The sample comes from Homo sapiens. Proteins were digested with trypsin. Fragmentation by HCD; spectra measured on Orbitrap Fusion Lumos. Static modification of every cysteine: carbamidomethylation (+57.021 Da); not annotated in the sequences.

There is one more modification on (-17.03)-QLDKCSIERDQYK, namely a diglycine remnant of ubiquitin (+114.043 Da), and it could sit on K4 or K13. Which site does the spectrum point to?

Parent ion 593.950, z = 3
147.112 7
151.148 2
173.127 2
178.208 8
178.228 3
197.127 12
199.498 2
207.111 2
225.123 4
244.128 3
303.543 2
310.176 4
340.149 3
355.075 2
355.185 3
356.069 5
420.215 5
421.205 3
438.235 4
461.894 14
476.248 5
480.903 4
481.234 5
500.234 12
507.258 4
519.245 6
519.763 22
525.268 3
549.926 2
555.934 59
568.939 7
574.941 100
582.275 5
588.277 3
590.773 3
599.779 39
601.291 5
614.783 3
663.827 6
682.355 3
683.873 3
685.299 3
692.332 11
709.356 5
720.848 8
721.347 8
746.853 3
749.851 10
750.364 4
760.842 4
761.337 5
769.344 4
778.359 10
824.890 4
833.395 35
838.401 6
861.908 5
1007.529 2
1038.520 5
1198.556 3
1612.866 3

The position is K4, as in (-17.03)-QLDK(+114.04)CSIERDQYK. Judged by y1 at 147.112, y8++ at 519.763 and y9++ at 599.779, the fit is to K4 and not to K13.

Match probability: 0.99
Annotation: y1 +K (147.112), y2 +Y (310.176), y3 +Q (438.235), y5 +RD (709.356), y5++ (355.185), y6 +E (838.401), y7++ +I (476.248), y8 +S (1038.520), y8++ (519.763), y9 +C (1198.556), y9++ (599.779), y10++ +K(+114.04) (720.848), y10+++ (480.903), y11++ +D (778.359), y11+++ (519.245), b2 +(-17.03)-QL (225.123), b3 +D (340.149), y3-NH3 (421.205), y5-NH3 (692.332), y9-H2O++ (590.773), b2-H2O (207.111), a2 (197.127), parent-NH3+++ (588.277), y10+++ isotope (481.234), y10++ isotope (721.347)